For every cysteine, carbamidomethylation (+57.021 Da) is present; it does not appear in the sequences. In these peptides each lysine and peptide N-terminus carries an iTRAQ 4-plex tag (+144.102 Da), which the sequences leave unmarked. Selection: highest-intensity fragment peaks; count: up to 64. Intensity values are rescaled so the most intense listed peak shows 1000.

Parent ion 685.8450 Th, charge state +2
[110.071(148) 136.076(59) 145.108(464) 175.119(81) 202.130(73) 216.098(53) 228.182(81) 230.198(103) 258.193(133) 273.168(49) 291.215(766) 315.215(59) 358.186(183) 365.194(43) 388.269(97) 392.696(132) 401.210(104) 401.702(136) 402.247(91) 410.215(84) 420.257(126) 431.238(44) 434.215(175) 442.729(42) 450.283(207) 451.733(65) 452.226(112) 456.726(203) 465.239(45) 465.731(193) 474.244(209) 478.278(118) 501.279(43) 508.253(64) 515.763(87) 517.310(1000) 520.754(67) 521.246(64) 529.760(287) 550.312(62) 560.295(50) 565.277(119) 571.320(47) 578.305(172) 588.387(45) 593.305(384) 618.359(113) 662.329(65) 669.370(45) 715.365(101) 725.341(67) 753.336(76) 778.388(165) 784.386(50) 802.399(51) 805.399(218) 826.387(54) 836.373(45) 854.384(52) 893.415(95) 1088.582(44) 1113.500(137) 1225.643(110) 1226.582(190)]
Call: LGYDCTPEK 0.99
PTMs: only the fixed ones; Monoisotopic mass: 1369.6791 Da; Precursor mass error: -2.7 ppm; Backbone bonds with an ion: 8 of 8; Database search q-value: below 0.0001; Precursor neutral mass: 1369.675 Da; Residues the ladder does not order: none
Fragment ions: 517.310 y3 | 291.215 y1 | 145.108 intact tag | 593.305 b4 | 450.283 a3 | 778.388 y5 | 1113.500 y8 | 258.193 b1 | 420.257 y2 | 478.278 b3 | 618.359 y4 | 230.198 a1 | 893.415 y6 | 402.247 y2-18 | 753.336 b5 | 725.341 a5 | 315.215 b2 | 136.076 imm(Y) | 826.387 a6 | 854.384 b6 | 836.373 b6-18

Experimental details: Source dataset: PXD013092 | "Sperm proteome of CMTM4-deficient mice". The material is from Mus musculus. The sample: material: sperm; itraq mix: Cmtm4 knockout and wild type. Cleaved with trypsin. The instrument was Q Exactive.